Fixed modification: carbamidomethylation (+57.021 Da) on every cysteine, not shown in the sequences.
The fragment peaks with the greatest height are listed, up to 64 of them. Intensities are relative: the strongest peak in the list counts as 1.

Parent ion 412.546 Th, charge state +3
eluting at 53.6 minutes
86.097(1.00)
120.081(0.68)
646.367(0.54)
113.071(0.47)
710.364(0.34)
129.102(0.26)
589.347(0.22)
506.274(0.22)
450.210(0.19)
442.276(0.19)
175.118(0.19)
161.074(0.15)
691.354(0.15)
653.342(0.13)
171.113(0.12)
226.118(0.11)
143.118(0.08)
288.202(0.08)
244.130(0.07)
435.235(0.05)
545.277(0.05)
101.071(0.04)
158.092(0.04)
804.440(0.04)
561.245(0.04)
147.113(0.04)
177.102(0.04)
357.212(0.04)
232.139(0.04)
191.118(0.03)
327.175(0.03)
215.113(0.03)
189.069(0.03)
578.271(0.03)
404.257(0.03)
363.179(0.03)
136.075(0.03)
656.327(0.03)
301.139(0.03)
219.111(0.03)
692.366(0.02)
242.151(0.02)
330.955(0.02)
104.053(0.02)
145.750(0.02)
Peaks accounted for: 86.097 is imm L/I; 101.071 is imm Q; 104.053 is imm M; 158.092 is y1-NH3; 161.074 is a2; 175.118 is y1; 189.069 is b2; 215.113 is y2-NH3; 232.139 is y2; 357.212 is internal DKI; 363.179 is y3; 450.210 is y4; 545.277 is b5; 561.245 is y5-NH3; 578.271 is y5; 691.354 is y6; 804.440 is y7
Putative IDs: {"GMDKILQSMGR": 0.99}
Formula: C50H90N16O16S2
Theoretical neutral mass: 1234.6162 Da
Matched intensity: 35%
Cleavages seen: 8 of 10
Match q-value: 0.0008
Source protein: CCT-beta (DPMN_052626, A0A9D4CLM0)
Location: 45-55
Taxon: Dreissena polymorpha
Order not fixed by the main ion series: G1-M2, D3-K4
Likely interfering peptide: LGFAM[Oxidation]LR (2+, m/z 412.23): 171.113 is b2; 288.202 is y2; 435.235 is y3; 506.274 is y4; 653.342 is y5; 710.364 is y6

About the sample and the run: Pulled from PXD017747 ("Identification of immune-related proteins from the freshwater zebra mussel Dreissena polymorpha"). Sample organism: Dreissena polymorpha. The peptides result from digestion with trypsin. Tandem mass spectra were obtained on Q Exactive HF.